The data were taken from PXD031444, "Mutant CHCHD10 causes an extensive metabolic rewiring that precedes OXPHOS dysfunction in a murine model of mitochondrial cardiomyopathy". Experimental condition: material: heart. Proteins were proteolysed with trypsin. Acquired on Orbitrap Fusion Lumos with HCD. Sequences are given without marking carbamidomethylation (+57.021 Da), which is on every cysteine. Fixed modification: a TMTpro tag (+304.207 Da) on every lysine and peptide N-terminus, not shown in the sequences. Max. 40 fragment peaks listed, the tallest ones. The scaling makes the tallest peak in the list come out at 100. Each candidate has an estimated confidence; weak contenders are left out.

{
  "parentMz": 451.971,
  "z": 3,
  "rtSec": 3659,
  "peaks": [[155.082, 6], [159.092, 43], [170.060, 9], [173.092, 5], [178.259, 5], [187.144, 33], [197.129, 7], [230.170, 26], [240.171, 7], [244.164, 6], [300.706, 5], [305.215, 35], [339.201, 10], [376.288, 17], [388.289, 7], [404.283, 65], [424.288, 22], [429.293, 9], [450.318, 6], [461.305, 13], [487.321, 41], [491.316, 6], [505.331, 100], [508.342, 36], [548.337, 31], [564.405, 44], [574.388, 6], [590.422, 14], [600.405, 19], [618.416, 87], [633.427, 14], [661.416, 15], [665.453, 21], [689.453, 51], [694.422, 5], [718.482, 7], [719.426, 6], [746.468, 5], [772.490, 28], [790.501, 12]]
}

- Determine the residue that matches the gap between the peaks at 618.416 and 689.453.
  A gap of 71.037 fits alanine (A), residue mass 71.037.

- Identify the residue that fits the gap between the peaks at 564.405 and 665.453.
  Delta = 101.048; match: threonine (T) (residue mass 101.048).

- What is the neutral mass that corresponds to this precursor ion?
  1352.891 Da, found by subtracting 1.00728 from the m/z and multiplying the difference by 3.

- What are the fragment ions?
  505.331 [b2]; 618.416 [b3]; 404.283 [b1]; 689.453 [b4]; 564.405 [y2]; 487.321 [b2-H2O]; 305.215 [tag ion]; 772.490 [b5-H2O]; 665.453 [y3]; 600.405 [b3-H2O]; 376.288 [a1]; 590.422 [a3]; 790.501 [b5]; 718.482 [y4-H2O]; 155.082 [internal AT-H2O]; 173.092 [internal AT]

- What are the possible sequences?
  VTLATLK
Estimated confidence: confident, 99%
Close rivals: none found